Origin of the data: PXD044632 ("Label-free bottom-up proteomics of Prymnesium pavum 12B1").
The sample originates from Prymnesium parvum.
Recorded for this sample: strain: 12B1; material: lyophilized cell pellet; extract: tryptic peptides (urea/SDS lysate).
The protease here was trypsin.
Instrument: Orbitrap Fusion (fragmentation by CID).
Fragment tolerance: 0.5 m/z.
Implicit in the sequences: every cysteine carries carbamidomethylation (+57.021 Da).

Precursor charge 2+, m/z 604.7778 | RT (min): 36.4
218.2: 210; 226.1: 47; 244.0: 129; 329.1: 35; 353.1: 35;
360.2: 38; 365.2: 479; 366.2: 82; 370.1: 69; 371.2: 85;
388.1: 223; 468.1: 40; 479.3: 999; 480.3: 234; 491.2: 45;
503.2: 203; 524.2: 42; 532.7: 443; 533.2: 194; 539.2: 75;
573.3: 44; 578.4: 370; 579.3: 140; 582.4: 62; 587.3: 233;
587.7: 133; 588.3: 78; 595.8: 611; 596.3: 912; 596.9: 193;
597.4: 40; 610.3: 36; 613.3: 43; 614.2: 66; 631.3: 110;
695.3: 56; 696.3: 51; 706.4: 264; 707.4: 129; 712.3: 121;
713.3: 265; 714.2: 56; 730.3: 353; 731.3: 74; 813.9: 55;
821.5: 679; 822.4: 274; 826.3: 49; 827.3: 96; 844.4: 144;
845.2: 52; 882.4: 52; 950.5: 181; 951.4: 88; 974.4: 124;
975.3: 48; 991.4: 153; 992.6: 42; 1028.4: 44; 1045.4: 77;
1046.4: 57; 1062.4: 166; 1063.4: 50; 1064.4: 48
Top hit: GSNEDQVNFAK (99%)
Chemical formula: C50H77N15O20
Cleavages seen: 9 of 10
Species: Prymnesium parvum
Measured neutral mass: 1207.541 Da
Residues the ladder does not order: G1-S2
Peak annotations:
218.2 → y2
360.2 → a4
365.2 → y3
366.2 → y3 isotope
370.1 → b4-H2O
371.2 → b4-NH3
388.1 → b4
479.3 → y4
480.3 → y4 isotope
503.2 → b5
532.7 → y9++
578.4 → y5
579.3 → y5 isotope
595.8 → parent-H2O++
613.3 → b6-H2O
614.2 → b6-NH3
631.3 → b6
706.4 → y6
707.4 → y6 isotope
712.3 → b7-H2O
713.3 → b7-NH3
714.2 → b7-NH3 isotope
730.3 → b7
731.3 → b7 isotope
821.5 → y7
822.4 → y7 isotope
826.3 → b8-H2O
827.3 → b8-NH3
844.4 → b8
845.2 → b8 isotope
950.5 → y8
951.4 → y8 isotope
974.4 → b9-NH3
975.3 → b9-NH3 isotope
991.4 → b9
992.6 → b9 isotope
1045.4 → b10-NH3
1062.4 → b10
1063.4 → b10 isotope